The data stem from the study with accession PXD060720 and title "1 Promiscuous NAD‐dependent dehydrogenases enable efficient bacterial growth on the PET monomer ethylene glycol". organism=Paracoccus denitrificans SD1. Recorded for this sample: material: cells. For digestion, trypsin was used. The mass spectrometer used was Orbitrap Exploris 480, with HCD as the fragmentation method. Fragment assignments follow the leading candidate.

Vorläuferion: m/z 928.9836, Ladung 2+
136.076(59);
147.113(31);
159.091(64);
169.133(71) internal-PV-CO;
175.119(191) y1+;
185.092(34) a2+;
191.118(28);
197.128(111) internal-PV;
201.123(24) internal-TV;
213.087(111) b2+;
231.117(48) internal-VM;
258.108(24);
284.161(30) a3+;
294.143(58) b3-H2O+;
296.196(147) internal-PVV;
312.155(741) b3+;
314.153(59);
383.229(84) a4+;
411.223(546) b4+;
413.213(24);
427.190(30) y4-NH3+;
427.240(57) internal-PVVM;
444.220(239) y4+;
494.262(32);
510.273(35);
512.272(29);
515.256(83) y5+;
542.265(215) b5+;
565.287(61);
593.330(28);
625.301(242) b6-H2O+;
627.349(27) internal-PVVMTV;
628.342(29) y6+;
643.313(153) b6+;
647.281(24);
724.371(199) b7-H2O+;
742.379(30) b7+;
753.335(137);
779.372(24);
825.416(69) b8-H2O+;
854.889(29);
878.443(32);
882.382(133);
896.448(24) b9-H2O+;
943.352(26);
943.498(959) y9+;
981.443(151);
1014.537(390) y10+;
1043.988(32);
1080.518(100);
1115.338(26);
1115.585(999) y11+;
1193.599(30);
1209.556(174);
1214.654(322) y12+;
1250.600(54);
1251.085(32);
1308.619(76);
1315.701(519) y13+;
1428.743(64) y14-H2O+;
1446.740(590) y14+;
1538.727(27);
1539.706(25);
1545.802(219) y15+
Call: DPVVMTVTAPAFLAPGDR [99%]
Chemical formula: C83H133N21O25S | Calculated mass: 1855.9502 Da | Mass error: +1.3 ppm | Share of listed intensity explained: 83% | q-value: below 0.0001 | Protein: Alpha-2-macroglobulin domain protein (Pden_2364, A1B4L0) | Protein positions: 1225-1242 | Organism: Paracoccus denitrificans | Observed mass: 1855.953 Da